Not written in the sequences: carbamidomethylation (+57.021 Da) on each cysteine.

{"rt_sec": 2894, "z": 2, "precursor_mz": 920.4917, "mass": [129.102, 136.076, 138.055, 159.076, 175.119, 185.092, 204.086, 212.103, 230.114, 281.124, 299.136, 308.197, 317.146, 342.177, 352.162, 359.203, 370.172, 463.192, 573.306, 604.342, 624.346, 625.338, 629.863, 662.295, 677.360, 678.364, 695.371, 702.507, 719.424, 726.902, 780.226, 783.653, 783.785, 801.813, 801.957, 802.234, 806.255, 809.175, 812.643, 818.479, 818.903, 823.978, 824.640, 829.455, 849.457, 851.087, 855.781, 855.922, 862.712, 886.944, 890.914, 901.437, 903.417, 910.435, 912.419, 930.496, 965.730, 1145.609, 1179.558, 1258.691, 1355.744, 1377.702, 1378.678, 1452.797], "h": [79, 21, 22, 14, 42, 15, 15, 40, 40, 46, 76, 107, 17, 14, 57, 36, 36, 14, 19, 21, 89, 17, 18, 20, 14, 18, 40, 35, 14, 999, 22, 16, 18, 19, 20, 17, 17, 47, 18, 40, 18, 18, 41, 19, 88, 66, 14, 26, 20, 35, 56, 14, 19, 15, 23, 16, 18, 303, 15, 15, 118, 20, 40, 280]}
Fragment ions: 175.119: y1 | 359.203: y3 | 624.346: y6 | 849.457: y8 | 1145.609: y11 | 573.306: y11++ | 1258.691: y12 | 1355.744: y13 | 1452.797: y14 | 726.902: y14++ | 159.076: b2 | 230.114: b3 | 317.146: b4 | 695.371: b8 | 342.177: y3-NH3 | 212.103: b3-H2O | 299.136: b4-H2O | 370.172: b5-H2O | 677.360: b8-H2O | 185.092: int PS | 308.197: int PPL | 604.342: int PPLPQA
Candidates, best first:
1. ASASAPPLPQAPQPPAPSR (prob. 99%)
Mods: none; Error: +2.7 ppm; Intensity explained: 69%; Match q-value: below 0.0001; Protein: E3 ubiquitin-protein ligase TRIM71 (TRIM71, Q2Q1W2); Residues: 160-178; Organism: Homo sapiens; Order taken from the database: A1-S2, P9-A11, P12-Q13, P14-A16, P17-S18

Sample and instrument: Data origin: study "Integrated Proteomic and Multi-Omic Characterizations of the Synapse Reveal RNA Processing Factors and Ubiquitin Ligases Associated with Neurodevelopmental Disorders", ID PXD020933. Species listed for the study: Homo sapiens and Mus musculus. Experimental condition: strain: hiPSC-derived induced neurons; material: induced neurons; time: 3 weeks; extract: postsynaptic density fraction. The digestion used trypsin. Precursors were fragmented using HCD; instrument: Q Exactive.